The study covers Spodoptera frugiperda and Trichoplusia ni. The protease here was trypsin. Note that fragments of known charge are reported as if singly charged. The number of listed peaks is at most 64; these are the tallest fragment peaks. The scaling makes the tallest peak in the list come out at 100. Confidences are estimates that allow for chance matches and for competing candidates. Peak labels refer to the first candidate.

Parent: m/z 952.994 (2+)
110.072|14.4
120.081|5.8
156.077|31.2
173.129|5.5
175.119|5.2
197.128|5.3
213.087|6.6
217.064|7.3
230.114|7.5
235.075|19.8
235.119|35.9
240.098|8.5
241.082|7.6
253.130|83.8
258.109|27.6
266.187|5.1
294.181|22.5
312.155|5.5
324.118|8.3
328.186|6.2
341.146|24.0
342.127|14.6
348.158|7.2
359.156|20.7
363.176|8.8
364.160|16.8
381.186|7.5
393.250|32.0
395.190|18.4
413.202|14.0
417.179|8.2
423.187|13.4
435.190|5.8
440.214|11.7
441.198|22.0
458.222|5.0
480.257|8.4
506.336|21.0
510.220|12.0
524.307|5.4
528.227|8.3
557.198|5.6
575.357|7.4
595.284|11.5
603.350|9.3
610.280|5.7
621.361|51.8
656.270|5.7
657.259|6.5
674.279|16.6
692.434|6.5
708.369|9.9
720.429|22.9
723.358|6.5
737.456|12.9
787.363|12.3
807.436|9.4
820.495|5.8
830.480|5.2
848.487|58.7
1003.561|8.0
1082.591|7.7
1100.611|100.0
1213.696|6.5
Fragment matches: 110.072 = Imm-H, 156.077 = y1, 197.128 = internal-PV, 217.064 = internal-SM[Oxidation]-H2O, 230.114 = a2, 235.075 = internal-SM[Oxidation], 235.119 = y2-H2O, 240.098 = b2-H2O, 241.082 = b2-NH3, 253.130 = y2, 258.109 = b2, 294.181 = internal-PPV, 328.186 = internal-VLD, 341.146 = b3-H2O, 342.127 = b3-NH3, 348.158 = internal-SM[Oxidation]I, 359.156 = b3, 363.176 = y3-H2O, 364.160 = y3-NH3, 381.186 = y3, 393.250 = internal-PPVV, 435.190 = internal-TVSM[Oxidation], 440.214 = b4-H2O, 441.198 = b4-NH3, 458.222 = b4, 480.257 = y4, 506.336 = internal-PPVVL, 524.307 = internal-PVVLD, 528.227 = b5-NH3, 595.284 = y5, 621.361 = internal-PPVVLD, 674.279 = b6-H2O, 708.369 = y6, 787.363 = b7-H2O, 807.436 = y7, 1003.561 = y9, 1082.591 = y10-H2O, 1100.611 = y10, 1213.696 = y11
Proposed peptide: QETVSM[Oxidation]IPPVVLDVQPH
Chance of being right: 0.99
Elemental formula: C84H137N21O27S; Theoretical neutral mass: 1903.9713 Da; Bond coverage: 13 of 16; Measured neutral mass: 1903.973 Da; Stretches of unproven order: Q1-E2, S5-M6, P9-V10